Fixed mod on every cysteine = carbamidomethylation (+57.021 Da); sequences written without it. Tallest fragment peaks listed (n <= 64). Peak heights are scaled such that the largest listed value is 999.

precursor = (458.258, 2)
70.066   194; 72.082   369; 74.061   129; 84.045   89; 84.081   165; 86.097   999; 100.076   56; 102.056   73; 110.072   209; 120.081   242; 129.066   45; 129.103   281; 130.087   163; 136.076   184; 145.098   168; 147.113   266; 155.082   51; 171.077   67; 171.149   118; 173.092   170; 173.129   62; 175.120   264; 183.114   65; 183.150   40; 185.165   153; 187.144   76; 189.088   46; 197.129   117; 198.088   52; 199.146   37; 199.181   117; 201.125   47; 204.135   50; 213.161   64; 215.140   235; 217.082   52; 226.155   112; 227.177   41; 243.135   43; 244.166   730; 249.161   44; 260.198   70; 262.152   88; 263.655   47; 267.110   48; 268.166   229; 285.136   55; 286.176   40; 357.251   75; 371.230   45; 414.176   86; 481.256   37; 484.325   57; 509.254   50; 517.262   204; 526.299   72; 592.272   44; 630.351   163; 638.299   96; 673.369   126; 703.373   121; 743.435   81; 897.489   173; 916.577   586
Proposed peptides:
1) ATLLSADPK (confidence 0.99)
Molecular formula: C40H70N10O14
Theoretical neutral mass: 914.5073 Da
Intensity explained: 46%
Bonds covered: 5 of 8
Observed mass: 914.501 Da
Peaks accounted for: 70.066: imm P, 74.061: imm T, 84.081: imm K-NH3, 86.097: imm L/I, 129.103: y1-H2O, 130.087: y1-NH3, 145.098: a2, 147.113: y1, 155.082: b2-H2O, 173.092: b2, 226.155: y2-H2O, 244.166: y2, 268.166: b3-H2O, 286.176: b3, 517.262: y5, 630.351: y6, 743.435: y7

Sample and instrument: Biological source: Sordaria macrospora. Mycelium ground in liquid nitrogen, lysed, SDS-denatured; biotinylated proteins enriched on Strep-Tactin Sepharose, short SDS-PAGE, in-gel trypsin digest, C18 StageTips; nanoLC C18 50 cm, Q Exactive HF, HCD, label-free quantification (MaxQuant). Recorded for this sample: material: mycelium; medium: Sordaria Westergaard's medium with 50 nM biotin and 40 mg/L arginine; time: 4 days growth; treatment: biotin boost 10 µM, 30 min; extract: biotin affinity purification (Strep-Tactin). The proteins were cleaved with trypsin. Instrument for these spectra: Q Exactive HF. Processing: isotope clusters collapsed and converted to charge 1; other peaks left as measured.